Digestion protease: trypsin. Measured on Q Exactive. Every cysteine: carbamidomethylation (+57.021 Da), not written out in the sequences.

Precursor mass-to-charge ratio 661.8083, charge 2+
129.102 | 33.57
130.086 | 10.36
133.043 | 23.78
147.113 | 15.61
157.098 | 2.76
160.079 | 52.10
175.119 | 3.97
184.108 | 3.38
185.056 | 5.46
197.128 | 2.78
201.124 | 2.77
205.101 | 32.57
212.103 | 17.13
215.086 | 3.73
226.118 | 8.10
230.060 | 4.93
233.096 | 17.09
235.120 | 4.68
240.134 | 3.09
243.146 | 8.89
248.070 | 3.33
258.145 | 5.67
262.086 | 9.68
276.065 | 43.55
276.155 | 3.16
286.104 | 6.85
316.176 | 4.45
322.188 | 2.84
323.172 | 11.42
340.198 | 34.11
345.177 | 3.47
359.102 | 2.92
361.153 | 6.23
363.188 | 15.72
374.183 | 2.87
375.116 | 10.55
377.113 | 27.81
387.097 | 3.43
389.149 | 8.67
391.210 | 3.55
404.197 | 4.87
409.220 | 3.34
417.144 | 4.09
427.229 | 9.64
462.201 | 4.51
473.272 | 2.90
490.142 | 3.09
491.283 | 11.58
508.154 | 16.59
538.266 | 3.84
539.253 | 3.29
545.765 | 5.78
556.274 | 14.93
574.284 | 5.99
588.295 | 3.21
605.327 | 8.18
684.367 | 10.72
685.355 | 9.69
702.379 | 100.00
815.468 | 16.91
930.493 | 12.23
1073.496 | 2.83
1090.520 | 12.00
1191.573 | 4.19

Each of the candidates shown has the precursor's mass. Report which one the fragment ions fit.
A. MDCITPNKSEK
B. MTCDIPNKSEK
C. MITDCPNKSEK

MTCDIPNKSEK, option B. A count of matched b and y ions gives 7 for A, 13 for B and 7 for C.

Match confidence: 99%
Annotation: 147.113 = y1, 276.155 = y2, 363.188 = y3, 491.283 = y4, 605.327 = y5, 702.379 = y6, 815.468 = y7, 930.493 = y8, 1090.520 = y9, 545.765 = y9^2+, 1191.573 = y10, 233.096 = b2, 508.154 = b4, 129.102 = y1-H2O, 130.086 = y1-NH3, 258.145 = y2-H2O, 345.177 = y3-H2O, 473.272 = y4-H2O, 588.295 = y5-NH3, 684.367 = y6-H2O, 685.355 = y6-NH3, 1073.496 = y9-NH3, 215.086 = b2-H2O, 375.116 = b3-H2O, 490.142 = b4-H2O, 205.101 = a2, 184.108 = internal PN-CO, 212.103 = internal PN, 243.146 = internal NK, 248.070 = internal CD-CO, 262.086 = internal TC, 276.065 = internal CD, 340.198 = internal PNK, 359.102 = internal TCD-H2O, 377.113 = internal TCD, 389.149 = internal CDI, 427.229 = internal PNKS, 556.274 = internal PNKSE, 133.043 = imm(C(cam))